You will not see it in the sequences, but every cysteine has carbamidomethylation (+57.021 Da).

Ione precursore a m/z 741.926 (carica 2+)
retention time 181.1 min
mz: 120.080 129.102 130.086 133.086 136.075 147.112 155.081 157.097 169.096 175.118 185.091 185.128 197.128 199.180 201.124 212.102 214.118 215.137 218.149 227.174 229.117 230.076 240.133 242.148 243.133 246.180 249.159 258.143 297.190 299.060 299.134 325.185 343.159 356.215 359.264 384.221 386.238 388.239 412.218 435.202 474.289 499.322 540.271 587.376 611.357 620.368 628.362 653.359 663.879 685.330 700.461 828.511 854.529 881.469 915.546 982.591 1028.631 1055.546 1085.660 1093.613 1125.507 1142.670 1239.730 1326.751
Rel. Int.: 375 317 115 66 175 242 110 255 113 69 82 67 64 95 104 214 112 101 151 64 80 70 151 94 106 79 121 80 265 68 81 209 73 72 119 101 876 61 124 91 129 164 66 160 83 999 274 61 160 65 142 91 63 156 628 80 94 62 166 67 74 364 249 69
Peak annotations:
y1 +K 147.11
y2 +V 246.18
y3 +L 359.26
y4 +D 474.29
y5 +L 587.38
y6 +I 700.46
y7 +Q 828.51
y8 +S 915.55
y9 +I 1028.63
y10 +G 1085.66
y11 +G 1142.67
y12 +P 1239.73
y12^2 620.37
y13 +S 1326.75
y13^2 663.88
b1 +[Carbamyl]-I 157.10
y1-NH3 130.09
y12-H2O^2 611.36
a1 129.10
PG internal 155.08
SP internal 185.09
IL-CO internal 199.18
IS internal 201.12
PGG internal 212.10
IL internal 227.17
LD internal 229.12
GIS-H2O internal 240.13
QI internal 242.15
GIS internal 258.14
SPGG internal 299.13
PGGI internal 325.19
PGGIS internal 412.22
PGGISQ internal 540.27
First choice: [Carbamyl]-ISPGGISQILDLVK
How sure: confident
Other contenders: none close
PTMs: carbamylation on the N-terminus
Molecular formula: C66H115N17O21
Theoretical neutral mass: 1481.8453 Da
Backbone bonds with an ion: 13 of 13
Protein match: DNA primase large subunit (PRIM2, P49643)
Protein's organism: Homo sapiens
Stretches of unproven order: none

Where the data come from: In terms of species, the sample is from Homo sapiens. The sample: run type: fraction series; strain: HEK293; material: cells; dose: 1 mg peptide; fraction: 01. Protein digestion was performed with trypsin. Method used for fragmentation: HCD.